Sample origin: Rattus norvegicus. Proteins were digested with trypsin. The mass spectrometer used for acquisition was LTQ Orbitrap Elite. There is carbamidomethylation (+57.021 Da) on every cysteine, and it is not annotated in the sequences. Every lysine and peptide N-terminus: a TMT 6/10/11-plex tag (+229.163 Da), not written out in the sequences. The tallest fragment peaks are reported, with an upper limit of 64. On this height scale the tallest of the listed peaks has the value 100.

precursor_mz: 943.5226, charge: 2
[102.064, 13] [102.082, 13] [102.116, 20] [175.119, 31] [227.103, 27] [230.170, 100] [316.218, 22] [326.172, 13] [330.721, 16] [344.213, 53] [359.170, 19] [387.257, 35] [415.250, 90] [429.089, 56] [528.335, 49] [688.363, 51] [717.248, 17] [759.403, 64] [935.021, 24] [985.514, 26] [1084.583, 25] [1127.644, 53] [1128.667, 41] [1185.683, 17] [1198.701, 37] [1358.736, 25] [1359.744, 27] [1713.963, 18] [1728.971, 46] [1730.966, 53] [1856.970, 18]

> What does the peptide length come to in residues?
Length: 15 residues.

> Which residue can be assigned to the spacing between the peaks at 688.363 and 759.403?
The gap equals 71.040 and corresponds to alanine (A), which has a residue mass of 71.037.

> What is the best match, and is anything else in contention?
1. NALCAPEVISLINSR (99%)

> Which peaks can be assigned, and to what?
175.119 = y1 +R | 1127.644 = y10 | 344.213 = b1 +N | 415.250 = b2 +A | 528.335 = b3 +L | 688.363 = b4 +C | 759.403 = b5 +A | 1084.583 = b8 +PEV | 359.170 = y3-NH3 | 316.218 = a1 | 387.257 = a2 | 935.021 = p-NH3++ | 227.103 = internal PE | 326.172 = internal PEV | 230.170 = whole tag

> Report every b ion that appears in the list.
b1, b2, b3, b4, b5 and b8.

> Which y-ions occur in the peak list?
y1 and y10.

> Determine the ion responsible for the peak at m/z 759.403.
m/z 759.403 = b5; the first 5 residues (NALCA), charge 1+.

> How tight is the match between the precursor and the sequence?
Error +0.6 ppm vs. calculated m/z 943.5220.